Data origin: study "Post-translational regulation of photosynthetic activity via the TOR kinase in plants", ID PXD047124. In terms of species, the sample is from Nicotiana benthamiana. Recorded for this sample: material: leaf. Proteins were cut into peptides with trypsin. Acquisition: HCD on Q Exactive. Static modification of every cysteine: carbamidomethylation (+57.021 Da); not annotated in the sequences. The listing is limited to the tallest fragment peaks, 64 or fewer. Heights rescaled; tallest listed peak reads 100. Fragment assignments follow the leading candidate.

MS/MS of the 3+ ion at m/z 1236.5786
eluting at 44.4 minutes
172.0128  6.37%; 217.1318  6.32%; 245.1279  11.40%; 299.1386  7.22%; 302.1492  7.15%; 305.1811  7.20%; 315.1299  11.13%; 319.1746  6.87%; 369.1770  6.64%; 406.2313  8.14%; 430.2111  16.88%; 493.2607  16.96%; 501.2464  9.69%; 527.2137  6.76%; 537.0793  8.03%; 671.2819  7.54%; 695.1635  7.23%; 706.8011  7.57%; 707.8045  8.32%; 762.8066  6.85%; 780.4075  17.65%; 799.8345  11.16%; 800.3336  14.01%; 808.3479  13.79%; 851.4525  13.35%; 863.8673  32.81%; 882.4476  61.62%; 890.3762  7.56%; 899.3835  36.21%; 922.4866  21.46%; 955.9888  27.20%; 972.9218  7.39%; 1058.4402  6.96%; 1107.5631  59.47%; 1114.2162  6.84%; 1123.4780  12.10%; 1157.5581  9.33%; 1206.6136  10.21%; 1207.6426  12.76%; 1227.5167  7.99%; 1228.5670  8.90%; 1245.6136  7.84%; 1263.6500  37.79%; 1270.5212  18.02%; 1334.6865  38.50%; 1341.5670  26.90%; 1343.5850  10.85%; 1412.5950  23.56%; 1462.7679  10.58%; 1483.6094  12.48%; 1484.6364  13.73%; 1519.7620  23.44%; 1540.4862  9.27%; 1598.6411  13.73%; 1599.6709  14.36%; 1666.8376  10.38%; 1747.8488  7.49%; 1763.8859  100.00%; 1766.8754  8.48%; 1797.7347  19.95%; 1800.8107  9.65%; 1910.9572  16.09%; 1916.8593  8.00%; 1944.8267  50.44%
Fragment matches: [(305.1811, "y3 +GTK"), (406.2313, "y4 +T"), (493.2607, "y5 +S"), (780.4075, "y8 +SSI"), (851.4525, "y9 +A"), (922.4866, "y10 +A"), (1107.5631, "y12 +GQ"), (1206.6136, "y13 +V"), (1263.6500, "y14 +G"), (1334.6865, "y15 +A"), (1462.7679, "y16 +Q"), (1519.7620, "y17 +G"), (1666.8376, "y18 +F"), (1763.8859, "y19 +P"), (882.4476, "y19^2+"), (1910.9572, "y20 +F"), (955.9888, "y20^2+"), (369.1770, "b4"), (1123.4780, "b10"), (1270.5212, "b11 +F"), (1341.5670, "b12 +A"), (671.2819, "b12^2+"), (1412.5950, "b13 +A"), (706.8011, "b13^2+"), (1598.6411, "b15 +AD"), (799.8345, "b15^2+"), (863.8673, "b16^2+ +Q"), (1797.7347, "b17 +A"), (899.3835, "b17^2+"), (1944.8267, "b18 +F"), (972.9218, "b18^2+"), (890.3762, "b17-18^2+"), (217.1318, "internal-FP-28"), (245.1279, "internal-FP"), (302.1492, "internal-PFG"), (315.1299, "internal-ADQ"), (501.2464, "internal-PFGQA"), (800.3336, "b15^2+ 13C")]
Top hit: APEAAWNHDMFAAADQAFPFGQAGVGQAASSISTGTK
Confidence: almost certain
Elemental formula: C163H239N45O53S | Error: +0.8 ppm | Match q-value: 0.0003 | Observed mass: 3706.714 Da | Order not fixed by the main ion series: A1-A4, A5-M10, A14-D15, G26-Q27, S30-I32, G35-K37